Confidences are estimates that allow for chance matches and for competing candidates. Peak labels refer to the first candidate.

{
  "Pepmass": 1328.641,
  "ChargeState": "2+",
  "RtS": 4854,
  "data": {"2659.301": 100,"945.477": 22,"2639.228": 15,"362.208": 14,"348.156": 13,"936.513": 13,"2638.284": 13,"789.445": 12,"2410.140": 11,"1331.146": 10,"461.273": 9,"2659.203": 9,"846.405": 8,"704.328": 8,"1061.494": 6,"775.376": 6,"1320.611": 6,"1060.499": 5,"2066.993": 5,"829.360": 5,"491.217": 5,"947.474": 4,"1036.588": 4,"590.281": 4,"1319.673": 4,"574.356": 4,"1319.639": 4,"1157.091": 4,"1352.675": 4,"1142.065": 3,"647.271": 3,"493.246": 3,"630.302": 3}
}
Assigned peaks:
945.48 b9
362.21 y3
936.51 y8
789.45 y7
2410.14 y24
461.27 y4
846.41 b8
704.33 b6
1061.49 b10 isotope
775.38 b7
1060.50 b10
2066.99 y21
829.36 b8-NH3
491.22 b4
590.28 b5
574.36 y5
1319.64 precursor-H2O 2+
Best candidate: FVEDVNAAVDGSTDGGSVFSQLVQSK, very strong
Modifications: none | Formula: C114H178N30O43 | Theoretical neutral mass: 2655.2664 Da | Matched intensity: 41% | Backbone bonds with an ion: 13 of 25 | Precursor neutral mass: 2655.267 Da | Cleavage: one end was not made by the enzyme | Residues the ladder does not order: F1-V2, E3-D4, G11-V18, S20-Q21, Q24-K26

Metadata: Protease: trypsin. The peptides were measured on timsTOF HT.